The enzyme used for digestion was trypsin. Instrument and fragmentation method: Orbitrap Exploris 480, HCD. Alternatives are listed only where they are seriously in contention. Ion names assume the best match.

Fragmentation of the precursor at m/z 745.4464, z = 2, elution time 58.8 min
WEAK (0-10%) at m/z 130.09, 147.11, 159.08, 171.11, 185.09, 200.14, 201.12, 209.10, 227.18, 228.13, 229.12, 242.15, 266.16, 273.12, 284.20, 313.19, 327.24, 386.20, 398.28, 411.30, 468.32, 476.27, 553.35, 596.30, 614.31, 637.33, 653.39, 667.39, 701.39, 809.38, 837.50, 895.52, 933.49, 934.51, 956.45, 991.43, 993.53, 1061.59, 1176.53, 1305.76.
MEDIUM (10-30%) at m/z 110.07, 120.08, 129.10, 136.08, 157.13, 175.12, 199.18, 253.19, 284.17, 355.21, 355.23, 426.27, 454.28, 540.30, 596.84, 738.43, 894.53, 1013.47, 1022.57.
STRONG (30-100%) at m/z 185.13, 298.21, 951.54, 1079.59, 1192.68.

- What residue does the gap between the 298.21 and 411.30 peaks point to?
  The gap equals 113.09 and corresponds to leucine or isoleucine (L/I), which has a residue mass of 113.08.

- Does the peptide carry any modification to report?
  No, none to report.

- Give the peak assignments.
  110.07: imm. H, 129.10: y1-H2O, 130.09: y1-NH3, 147.11: y1, 157.13: a2, 171.11: internal IG, 185.13: b2, 199.18: internal LI-CO, 209.10: internal AH, 227.18: internal LI, 228.13: internal GVA, 242.15: internal IGA, 266.16: y2-H2O, 284.17: y2, 284.20: internal IIG, 298.21: b3, 313.19: internal NVV, 355.21: y3, 355.23: internal IIGA, 411.30: b4, 454.28: y4, 468.32: b5, 476.27: y10++, 540.30: y12++, 553.35: y5, 596.84: y13++, 667.39: y6, 738.43: y7, 837.50: y8, 934.51: y10-NH3, 951.54: y10, 1022.57: y11, 1079.59: y12, 1192.68: y13, 1305.76: y14

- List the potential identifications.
  ALIIGAGGVANVVAHK - 99%
Probably co-isolated: EGEYGFGDIAYDR (2+), giving 175.12: y1, 637.33: y5, 809.38: y7, 956.45: y8, 1013.47: y9, 1176.53: y10